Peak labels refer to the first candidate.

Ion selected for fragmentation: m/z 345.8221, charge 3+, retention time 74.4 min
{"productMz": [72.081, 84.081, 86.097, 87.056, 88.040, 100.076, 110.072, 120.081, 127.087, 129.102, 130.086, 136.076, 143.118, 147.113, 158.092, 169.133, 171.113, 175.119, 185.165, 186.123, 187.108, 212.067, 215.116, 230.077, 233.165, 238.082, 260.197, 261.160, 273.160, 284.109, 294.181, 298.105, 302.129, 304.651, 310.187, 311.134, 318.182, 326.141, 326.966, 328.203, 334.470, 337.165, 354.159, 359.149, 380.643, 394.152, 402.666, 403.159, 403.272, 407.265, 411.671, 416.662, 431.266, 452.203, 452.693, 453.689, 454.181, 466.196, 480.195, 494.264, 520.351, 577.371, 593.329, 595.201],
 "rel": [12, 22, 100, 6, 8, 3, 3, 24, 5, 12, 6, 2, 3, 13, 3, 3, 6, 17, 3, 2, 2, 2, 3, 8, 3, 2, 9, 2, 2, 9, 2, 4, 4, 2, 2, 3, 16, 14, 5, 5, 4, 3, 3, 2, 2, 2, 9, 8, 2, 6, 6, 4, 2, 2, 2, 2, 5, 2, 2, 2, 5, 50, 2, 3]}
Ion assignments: 147.113 y1, 294.181 y2, 354.159 y5(2+), 411.671 y6(2+), 595.201 b5, 129.102 y1-18, 130.086 y1-17, 402.666 y6-18(2+), 403.159 y6-17(2+), 452.203 y7-18(2+), 452.693 y7-17(2+), 311.134 b3-18, 87.056 a1, 186.123 a2, 72.081 immonium V, 84.081 immonium K-17, 88.040 immonium D, 120.081 immonium F
Possible identities: {"NVDVEFFK plus a calcium ion in place of two protons (+37.947 Da), site not determined": "90%"}
From protein: Microtubule-associated protein 1B (MAP1B, P46821)
Organism: Homo sapiens

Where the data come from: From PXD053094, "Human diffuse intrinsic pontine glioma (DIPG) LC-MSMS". The sample originates from Homo sapiens. Experimental condition: material: anti-Flag immunoprecipitate from whole-cell lysate; extract: Flag affinity pull-down, SDS-PAGE gel bands. Proteolysis was carried out with trypsin. Spectra were acquired by HCD fragmentation; the instrument was Q Exactive HF.